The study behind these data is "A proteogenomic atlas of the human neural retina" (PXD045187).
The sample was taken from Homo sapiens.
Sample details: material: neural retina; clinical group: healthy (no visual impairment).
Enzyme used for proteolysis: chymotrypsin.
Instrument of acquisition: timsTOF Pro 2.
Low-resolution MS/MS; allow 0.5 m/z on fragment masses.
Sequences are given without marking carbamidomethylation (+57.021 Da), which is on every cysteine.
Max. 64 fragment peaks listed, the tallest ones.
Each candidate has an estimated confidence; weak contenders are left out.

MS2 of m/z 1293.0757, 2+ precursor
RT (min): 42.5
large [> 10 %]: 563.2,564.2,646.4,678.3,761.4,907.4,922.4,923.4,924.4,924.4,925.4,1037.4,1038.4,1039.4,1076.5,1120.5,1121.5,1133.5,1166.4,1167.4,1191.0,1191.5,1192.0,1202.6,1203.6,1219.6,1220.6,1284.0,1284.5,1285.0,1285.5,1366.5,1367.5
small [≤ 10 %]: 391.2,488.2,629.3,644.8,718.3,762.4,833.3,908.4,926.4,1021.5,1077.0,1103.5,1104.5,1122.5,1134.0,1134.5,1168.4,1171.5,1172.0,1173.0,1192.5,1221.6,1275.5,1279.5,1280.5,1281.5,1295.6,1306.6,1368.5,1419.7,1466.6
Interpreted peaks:
y4+ 563.2
y5+ +D 678.3
y7+ +PF 922.4
y8+ +D 1037.4
y9+ +E 1166.4
y10+ +I 1279.5
y11+ +S 1366.5
y19++ 1171.5
b3+ +QDF 391.2
b5+ +VR 646.4
b6+ +D 761.4
b7+ +Y 924.4
b8+ +P 1021.5
b9+ +V 1120.5
b10+ +V 1219.6
b11+ +S 1306.6
b12+ +I 1419.7
b19++ 1133.5
b20++ +D 1191.0
b5-NH3+ 629.3
b7-NH3+ 907.4
b9-NH3+ 1103.5
b10-NH3+ 1202.6
p-H2O++ 1284.5
p-NH3++ 1285.0
y4+ isotope 564.2
b6+ isotope 762.4
b7-NH3+ isotope 908.4
y7+ isotope 923.4
b7+ isotope 925.4
y8+ isotope 1038.4
b9+ isotope 1121.5
y9+ isotope 1167.4
b10-NH3+ isotope 1203.6
b10+ isotope 1220.6
y11+ isotope 1367.5
Shortlist: {"QDFVRDYPVVSIEDPFDQDDW": 0.99}
Mods: none
Theoretical neutral mass: 2584.1394 Da
Error: -1.0 ppm
Intensity explained: 75%
Bonds covered: 16 of 20
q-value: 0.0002
Measured neutral mass: 2584.137 Da
Residues whose order the peaks leave open: Q1-D2, V4-R5, P15-F16, Q18-D19